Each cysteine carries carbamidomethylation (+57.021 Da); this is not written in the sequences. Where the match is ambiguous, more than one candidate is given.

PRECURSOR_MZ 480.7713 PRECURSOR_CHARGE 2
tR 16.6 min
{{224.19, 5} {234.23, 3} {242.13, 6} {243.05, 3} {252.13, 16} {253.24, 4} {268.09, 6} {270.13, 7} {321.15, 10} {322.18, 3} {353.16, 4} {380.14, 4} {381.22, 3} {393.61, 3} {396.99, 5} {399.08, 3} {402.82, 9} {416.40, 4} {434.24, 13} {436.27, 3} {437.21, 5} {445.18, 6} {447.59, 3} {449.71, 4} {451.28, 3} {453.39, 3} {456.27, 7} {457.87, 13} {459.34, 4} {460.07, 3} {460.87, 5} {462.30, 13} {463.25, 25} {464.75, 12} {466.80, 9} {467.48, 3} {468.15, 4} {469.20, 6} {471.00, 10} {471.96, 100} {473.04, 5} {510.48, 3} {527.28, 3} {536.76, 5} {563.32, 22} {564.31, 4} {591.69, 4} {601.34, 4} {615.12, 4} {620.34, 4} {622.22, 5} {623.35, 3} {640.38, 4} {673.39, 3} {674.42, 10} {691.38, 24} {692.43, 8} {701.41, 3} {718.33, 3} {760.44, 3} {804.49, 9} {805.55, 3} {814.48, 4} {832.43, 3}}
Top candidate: (fo)-KLQELSSK
Match probability: 90%
Monoisotopic mass: 959.5288 Da
Cleavages seen: 7 of 7
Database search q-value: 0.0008
Organism: Homo sapiens
Neutral mass: 959.528 Da
Stretches of unproven order: none
Assignments:
234.23: y2
242.13: a2
252.13: b2-H2O
270.13: b2
321.15: y3
380.14: b3-H2O
402.82: y7²⁺
434.24: y4
471.96: prec-H2O²⁺
527.28: b4
563.32: y5
564.31: y5+i
640.38: b5
673.39: y6-H2O
674.42: y6-NH3
691.38: y6
692.43: y6+i
804.49: y7
805.55: y7+i
814.48: b7

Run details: Species sampled: Homo sapiens. Sample conditions: material: cells; genotype: Flag-p62 K264Q (acetylation-mimic) expression; treatment: pull-down bait Flag-p62-K264Q; extract: Flag-M2 affinity purification. Protein digestion was performed with trypsin. MS instrument: LTQ Orbitrap Elite | fragmentation: CID. The fragment scans are low resolution (about ±0.5 m/z).